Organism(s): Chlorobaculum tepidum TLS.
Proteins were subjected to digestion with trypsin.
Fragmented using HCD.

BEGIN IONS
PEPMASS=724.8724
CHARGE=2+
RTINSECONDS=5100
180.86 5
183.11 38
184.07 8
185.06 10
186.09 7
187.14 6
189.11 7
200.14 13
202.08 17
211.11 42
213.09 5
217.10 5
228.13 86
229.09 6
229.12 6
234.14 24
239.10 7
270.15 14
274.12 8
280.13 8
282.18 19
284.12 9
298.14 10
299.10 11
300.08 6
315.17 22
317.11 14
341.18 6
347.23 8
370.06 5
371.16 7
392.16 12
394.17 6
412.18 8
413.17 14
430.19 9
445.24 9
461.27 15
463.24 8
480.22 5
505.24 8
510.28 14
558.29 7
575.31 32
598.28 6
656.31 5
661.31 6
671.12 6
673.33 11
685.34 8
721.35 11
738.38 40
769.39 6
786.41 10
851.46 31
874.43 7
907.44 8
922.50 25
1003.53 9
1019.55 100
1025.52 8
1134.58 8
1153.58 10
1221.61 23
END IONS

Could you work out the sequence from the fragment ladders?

The precursor m/z of 724.8724 at charge 2+ translates to a neutral mass of 1447.730 Da.

y series, C-terminal end first, starting from the mass of water plus a proton (19.018):
y2 234.14: +215.12 = possibly K + S (order not shown)
y3 347.23: +113.09 = L/I
y4 461.27: +114.04 = N
y5 575.31: +114.04 = N
y6 738.38: +163.07 = Y
y7 851.46: +113.08 = L/I
y8 922.50: +71.04 = A
y9 1019.55: +97.05 = P
y10 1134.58: +115.03 = D
y11 1221.61: +87.03 = S
The last y ion falls 227.13 short of MH+, which corresponds to possibly A + R, or L/I + N, or Q + V (order not shown)

The b ladder begins at 1.007 (a proton) and is read from the N-terminus:
b2 228.13: +227.12 = possibly A + R, or L/I + N, or Q + V (order not shown)
b3 315.17: +87.04 = S
b4 430.19: +115.02 = D
b6 598.28: +168.09 = possibly A + P (order not shown)
b8 874.43: +276.15 = possibly L/I + Y (order not shown)

Putting the steps together: [gap 227.12]SDPALYNNL[gap 215.12]. This is not a full sequence. Read L as L or I.

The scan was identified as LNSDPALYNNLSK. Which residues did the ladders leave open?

- LN: calculated 227.127, observed 227.12
- SK: calculated 215.127, observed 215.12
Whole peptide: calculated 1447.731 Da, measured 1447.730.

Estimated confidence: 0.99
Fragment ions: internal NS-18 (184.07); a2 (200.14); internal NS (202.08); b2-17 (211.11); internal DP (213.09); b2 (228.13); internal NN (229.09); y2 (234.14); internal PAL (282.18); internal DPA (284.12); b3-17 (298.14); internal NSD-18 (299.10); b3 (315.17); internal NSD (317.11); y3 (347.23); internal SDPA (371.16); internal YNN (392.16); b4-18 (412.18); b4-17 (413.17); b4 (430.19); internal PALY (445.24); y4 (461.27); internal LYNN (505.24); y9^2 (510.28); y5-17 (558.29); y5 (575.31); b6 (598.28); internal PALYNN (673.33); y6-17 (721.35); y6 (738.38); y7 (851.46); b8 (874.43); y8 (922.50); y9 (1019.55); y10 (1134.58); y11 (1221.61)